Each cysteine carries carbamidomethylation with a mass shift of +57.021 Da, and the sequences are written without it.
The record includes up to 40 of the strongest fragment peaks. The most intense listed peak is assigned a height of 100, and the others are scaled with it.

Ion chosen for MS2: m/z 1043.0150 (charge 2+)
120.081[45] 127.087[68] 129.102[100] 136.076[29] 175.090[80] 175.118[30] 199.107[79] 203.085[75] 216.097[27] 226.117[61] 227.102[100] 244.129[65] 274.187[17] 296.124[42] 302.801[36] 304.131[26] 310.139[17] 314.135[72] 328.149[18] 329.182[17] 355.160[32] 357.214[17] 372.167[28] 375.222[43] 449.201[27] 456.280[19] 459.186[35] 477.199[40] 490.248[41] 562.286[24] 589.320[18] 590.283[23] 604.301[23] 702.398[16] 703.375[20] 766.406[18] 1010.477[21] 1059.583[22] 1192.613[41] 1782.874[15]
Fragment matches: 120.081 immonium F, 136.076 immonium Y, 175.090 a2, 203.085 b2, 296.124 int PES-H2O, 304.131 b3, 310.139 int TPE-H2O, 314.135 int PES, 328.149 int TPE, 329.182 int SQL, 357.214 y3-H2O, 375.222 y3, 456.280 int LVDK, 459.186 int MTPE, 477.199 int PESY, 490.248 y4, 589.320 y5, 590.283 int PESYI, 702.398 y6, 1192.613 y11
Potential peptides:
1. AMTPESYIGFASQLVDKLD, very likely
Modifications: none
Error: +0.9 ppm
Protein: Adenylosuccinate lyase (purB, B4EVG0)
Protein positions: 438-456
Species: Proteus mirabilis
Stretches of unproven order: A1-M2, P4-I8, G9-Q13, K17-D19

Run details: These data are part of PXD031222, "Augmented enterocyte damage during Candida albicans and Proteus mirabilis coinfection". Species listed for the study: Candida albicans and Proteus mirabilis HI4320. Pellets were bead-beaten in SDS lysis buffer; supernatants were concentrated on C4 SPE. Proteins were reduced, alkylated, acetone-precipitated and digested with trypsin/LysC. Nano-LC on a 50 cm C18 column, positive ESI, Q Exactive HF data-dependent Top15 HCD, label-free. Sample details: strain: HI4320; medium: KBM cell culture medium; treatment: none (unconditioned medium); time: 5 h. The enzyme used for digestion was trypsin. Tandem mass spectra were obtained on Q Exactive HF.